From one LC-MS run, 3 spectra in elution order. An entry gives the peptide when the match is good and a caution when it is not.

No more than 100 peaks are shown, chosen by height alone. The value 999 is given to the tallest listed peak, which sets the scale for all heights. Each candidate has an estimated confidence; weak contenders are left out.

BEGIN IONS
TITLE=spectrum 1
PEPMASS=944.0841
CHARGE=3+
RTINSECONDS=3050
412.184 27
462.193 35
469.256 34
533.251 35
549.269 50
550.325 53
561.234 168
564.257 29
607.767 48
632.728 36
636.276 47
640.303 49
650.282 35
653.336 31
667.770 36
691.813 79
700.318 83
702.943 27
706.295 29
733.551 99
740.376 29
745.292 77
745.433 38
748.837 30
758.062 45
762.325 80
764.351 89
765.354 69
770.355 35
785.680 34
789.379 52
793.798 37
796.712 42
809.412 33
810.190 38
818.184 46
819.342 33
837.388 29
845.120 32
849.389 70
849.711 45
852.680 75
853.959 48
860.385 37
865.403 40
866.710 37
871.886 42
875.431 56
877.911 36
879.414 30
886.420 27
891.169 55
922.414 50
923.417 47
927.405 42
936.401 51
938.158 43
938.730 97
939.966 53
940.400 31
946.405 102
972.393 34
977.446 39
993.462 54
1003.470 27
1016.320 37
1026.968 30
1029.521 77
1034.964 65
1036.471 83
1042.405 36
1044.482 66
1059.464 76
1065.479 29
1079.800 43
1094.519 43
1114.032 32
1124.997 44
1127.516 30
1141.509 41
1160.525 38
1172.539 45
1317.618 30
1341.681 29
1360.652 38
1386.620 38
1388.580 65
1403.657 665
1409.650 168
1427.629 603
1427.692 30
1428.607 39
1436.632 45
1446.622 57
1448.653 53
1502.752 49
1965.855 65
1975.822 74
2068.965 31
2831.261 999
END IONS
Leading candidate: WM(ox)QVSNPEAGET(-h2o)VPGGQAQTGASTESGR, 0.20 / WM(ox)QVSNPEAGE(-h2o)TVPGGQAQTGASTESGR, 0.10 / W(ox)MQVSNPEAGE(-h2o)TVPGGQAQTGASTESGR, 0.05
Localization is not certain.
Neutral mass: 2829.230 Da
Ion assignments (best match):
  412.18 int NPEA
  549.27 y5
  745.29 b6-NH3
  762.33 b6
  764.35 y8
  765.35 y8 isotope
  849.39 y18-NH3^2+
  865.40 y9
  877.91 y19-NH3^2+
  886.42 y19^2+
  977.45 y21-H2O^2+
  993.46 y10
  1034.96 y22^2+
  1059.46 b9
  1386.62 y15-NH3
  1403.66 y15
  1427.63 b13
  1502.75 y16
  1965.86 b19
  2068.97 y22

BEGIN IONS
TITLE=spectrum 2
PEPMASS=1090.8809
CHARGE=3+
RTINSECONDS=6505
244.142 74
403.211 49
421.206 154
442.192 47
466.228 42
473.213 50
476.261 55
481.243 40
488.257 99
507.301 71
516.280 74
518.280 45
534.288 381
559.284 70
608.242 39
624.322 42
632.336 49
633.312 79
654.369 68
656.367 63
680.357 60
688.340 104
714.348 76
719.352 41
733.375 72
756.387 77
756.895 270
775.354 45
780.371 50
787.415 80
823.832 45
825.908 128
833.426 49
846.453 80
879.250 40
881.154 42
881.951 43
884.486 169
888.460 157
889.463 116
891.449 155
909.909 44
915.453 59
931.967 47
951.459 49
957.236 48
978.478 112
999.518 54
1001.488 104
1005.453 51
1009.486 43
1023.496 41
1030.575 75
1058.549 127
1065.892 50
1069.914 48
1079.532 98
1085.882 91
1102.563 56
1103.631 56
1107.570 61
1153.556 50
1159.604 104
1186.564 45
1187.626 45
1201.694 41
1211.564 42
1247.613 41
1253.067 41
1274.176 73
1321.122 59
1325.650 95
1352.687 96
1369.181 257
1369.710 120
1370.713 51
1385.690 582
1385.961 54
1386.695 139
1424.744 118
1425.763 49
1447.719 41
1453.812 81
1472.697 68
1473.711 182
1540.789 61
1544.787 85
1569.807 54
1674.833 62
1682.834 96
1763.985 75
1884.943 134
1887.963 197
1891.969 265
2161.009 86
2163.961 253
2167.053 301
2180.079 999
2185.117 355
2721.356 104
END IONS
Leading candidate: K(fo)YTLPPGVDPTQVSSSLSPEGTLTVEAPM(ox)PK, 0.85
Elemental formula: C144H232N34O50S
Neutral mass: 3269.621 Da
Ion assignments:
  421.21 b3
  442.19 int DPTQ
  466.23 int PPGVD
  488.26 y4
  516.28 b4-H2O
  534.29 b4
  559.28 y5
  688.34 y6
  756.39 b14^2+
  787.42 y7
  884.49 b8
  888.46 y8
  889.46 y8 isotope
  891.45 b17-NH3^2+
  915.45 y18-NH3^2+
  999.52 b9
  1079.53 b10-NH3
  1102.56 y10
  1159.60 y11
  1325.65 b12
  1369.18 y27^2+
  1385.69 y13
  1386.70 y13 isotope
  1424.74 b13

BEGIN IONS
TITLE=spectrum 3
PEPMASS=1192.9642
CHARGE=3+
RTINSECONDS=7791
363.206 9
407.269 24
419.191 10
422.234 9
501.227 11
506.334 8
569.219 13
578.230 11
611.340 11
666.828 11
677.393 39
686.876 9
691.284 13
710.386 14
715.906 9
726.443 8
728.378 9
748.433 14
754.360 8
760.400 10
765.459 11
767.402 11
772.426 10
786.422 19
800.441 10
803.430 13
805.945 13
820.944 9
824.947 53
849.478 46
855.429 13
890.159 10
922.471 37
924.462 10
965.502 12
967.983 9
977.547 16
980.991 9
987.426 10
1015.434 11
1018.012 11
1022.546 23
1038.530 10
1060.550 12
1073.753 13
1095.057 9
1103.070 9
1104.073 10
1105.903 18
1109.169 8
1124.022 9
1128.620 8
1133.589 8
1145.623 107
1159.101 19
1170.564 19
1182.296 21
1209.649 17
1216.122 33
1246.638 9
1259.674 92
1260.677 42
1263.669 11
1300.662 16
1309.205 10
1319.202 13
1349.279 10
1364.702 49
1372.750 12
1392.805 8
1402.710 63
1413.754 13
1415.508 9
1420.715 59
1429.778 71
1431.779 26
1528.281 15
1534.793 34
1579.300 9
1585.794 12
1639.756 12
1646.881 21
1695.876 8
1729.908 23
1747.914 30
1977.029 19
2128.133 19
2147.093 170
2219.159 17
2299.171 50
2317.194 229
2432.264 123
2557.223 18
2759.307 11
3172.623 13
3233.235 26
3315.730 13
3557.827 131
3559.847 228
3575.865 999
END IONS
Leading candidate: FAAEEFKVPAATSAIITNDGIGINPAQTAGNVFLK via the M+1 peak, 0.85
Elemental formula: C162H255N41O50
Neutral mass: 3575.871 Da (M+1 peak)
Ion assignments:
  407.27 y3
  419.19 b4
  506.33 y4
  666.83 b13-NH3^2+
  677.39 y6
  686.88 y13^2+
  748.43 y7
  767.40 b15^2+
  800.44 y16^2+
  849.48 y8
  922.47 b8
  965.50 y19^2+
  977.55 y9
  1128.62 y11-NH3
  1145.62 y11
  1159.10 b23^2+
  1216.12 b24^2+
  1259.67 y12
  1260.68 y12 isotope
  1319.20 y27-NH3^2+
  1372.75 y13
  1402.71 b14-H2O
  1420.72 b14
  1429.78 y14
  1646.88 b16
  1729.91 b17-H2O
  1747.91 b17
  1977.03 b19
  2147.09 b21
  2299.17 b23-H2O
  2317.19 b23
  3575.87 prec

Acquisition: The material is from Homo sapiens. Experimental condition: material: esophageal biopsy. Cleavage enzyme: trypsin. Acquisition instrument: timsTOF Pro 2.